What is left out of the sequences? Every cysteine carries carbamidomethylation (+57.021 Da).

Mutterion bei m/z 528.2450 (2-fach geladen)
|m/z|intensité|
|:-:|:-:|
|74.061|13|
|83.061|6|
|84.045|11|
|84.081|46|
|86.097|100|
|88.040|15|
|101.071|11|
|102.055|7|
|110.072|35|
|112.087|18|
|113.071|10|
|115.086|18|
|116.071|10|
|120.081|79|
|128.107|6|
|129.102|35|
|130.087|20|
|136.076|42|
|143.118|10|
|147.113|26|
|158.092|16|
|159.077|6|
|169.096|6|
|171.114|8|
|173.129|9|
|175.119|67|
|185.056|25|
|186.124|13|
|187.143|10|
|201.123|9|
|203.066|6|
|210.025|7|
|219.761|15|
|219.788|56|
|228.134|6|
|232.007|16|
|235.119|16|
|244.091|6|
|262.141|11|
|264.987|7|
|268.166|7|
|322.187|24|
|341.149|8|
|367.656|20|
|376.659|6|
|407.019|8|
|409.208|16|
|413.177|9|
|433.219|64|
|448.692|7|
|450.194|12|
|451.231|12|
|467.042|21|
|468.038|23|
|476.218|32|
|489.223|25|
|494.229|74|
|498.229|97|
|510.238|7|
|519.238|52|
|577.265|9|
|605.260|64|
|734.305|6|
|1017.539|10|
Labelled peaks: y1 +R = 175.119, y2 +F = 322.187, y3 +E = 451.231, b2 +VA = 171.114, b3 +P = 268.166, b6 +LGE(+37.95) = 605.260, b7 +E = 734.305, y1-NH3 = 158.092, y3-H2O = 433.219, a2 = 143.118, a6 = 577.265, precursor-H2O++ = 519.238, E-H2O immonium = 84.045, L/I immonium = 86.097, E immonium = 102.055, R-NH3 immonium = 112.087, F immonium = 120.081
Ranked matches:
  VAPLGEEFR, carrying a calcium ion in place of two protons (+37.947 Da) at an undetermined site (prob. 90%)
Taxon: Bos taurus | Measured neutral mass: 1054.475 Da

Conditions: Organism(s): Plasmodium falciparum 3D7. Conditions of this sample: material: asexual blood-stage parasites (saponin-isolated); extract: anti-HA immunoprecipitate. Enzymatic digestion was performed using trypsin. Fragment spectra were generated by HCD and measured on Q Exactive HF.